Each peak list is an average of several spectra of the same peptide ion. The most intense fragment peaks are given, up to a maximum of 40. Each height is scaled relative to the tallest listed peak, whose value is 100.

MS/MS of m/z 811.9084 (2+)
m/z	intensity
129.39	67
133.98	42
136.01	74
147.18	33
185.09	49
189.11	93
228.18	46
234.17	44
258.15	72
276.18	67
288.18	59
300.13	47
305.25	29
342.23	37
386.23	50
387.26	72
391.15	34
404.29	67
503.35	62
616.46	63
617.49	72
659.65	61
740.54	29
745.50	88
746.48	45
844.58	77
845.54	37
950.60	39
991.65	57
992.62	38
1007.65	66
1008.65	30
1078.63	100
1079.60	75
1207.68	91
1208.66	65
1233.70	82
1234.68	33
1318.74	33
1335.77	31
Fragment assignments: 147.18 is y1; 276.18 is y2; 404.29 is y3; 503.35 is y4; 616.46 is y5; 745.50 is y6; 844.58 is y7; 991.65 is y8; 1078.63 is y9; 1207.68 is y10; 1335.77 is y11; 189.11 is b2; 288.18 is b3; 1007.65 is b9; 746.48 is y6 M+1; 845.54 is y7 M+1; 992.62 is y8 M+1; 1008.65 is b9 M+1; 1079.60 is y9 M+1; 1208.66 is y10 M+1
Best candidate: MGVQESFVELVQEK
How sure: 99%
Modified residues: none
Elemental formula: C71H115N17O24S
Theoretical neutral mass: 1621.8022 Da
Matched intensity: 55%

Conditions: Origin (species): Zea mays. The technique used to fragment the peptides was HCD. Fragment tolerance: 0.5 m/z.